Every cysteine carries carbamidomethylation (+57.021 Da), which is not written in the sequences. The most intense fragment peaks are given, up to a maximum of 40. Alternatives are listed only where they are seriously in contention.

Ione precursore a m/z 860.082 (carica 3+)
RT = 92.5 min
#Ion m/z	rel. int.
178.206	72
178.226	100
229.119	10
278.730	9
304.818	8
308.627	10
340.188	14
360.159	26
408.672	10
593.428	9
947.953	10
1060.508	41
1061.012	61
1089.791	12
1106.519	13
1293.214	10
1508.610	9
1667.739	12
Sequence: IDMVPELLSSNLCSLK[+114.0429]CDVDR
Match confidence: good
Modifications: a diglycine remnant of ubiquitin on K16 | Formula: C106H180N30O38S3 | Matched intensity: 41% | Protein's organism: Homo sapiens | Measured neutral mass: 2577.224 Da | Residues the ladder does not order: I1-D2, P5-L8, S9-C13, S14-R21
Fragment assignments: 1106.519 is y_8, 1667.739 is y_13, 1060.508 is y_17^2, 229.119 is b_2 +ID, 360.159 is b_3 +M, 340.188 is PEL internal, 1061.012 is y_17^2 isotope

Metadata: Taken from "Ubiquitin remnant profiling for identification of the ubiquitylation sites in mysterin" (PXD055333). Organism of origin: Homo sapiens. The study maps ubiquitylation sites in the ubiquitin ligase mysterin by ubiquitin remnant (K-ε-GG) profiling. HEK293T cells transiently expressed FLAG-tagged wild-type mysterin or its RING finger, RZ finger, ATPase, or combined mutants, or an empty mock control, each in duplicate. The sample: strain: HEK293T; material: cells; genotype: mysterin RZ finger mutant (H4509A) overexpression; extract: K-ε-GG ubiquitin remnant peptide enrichment. The protease used was trypsin. Instrument and fragmentation method: Orbitrap Fusion Lumos, HCD.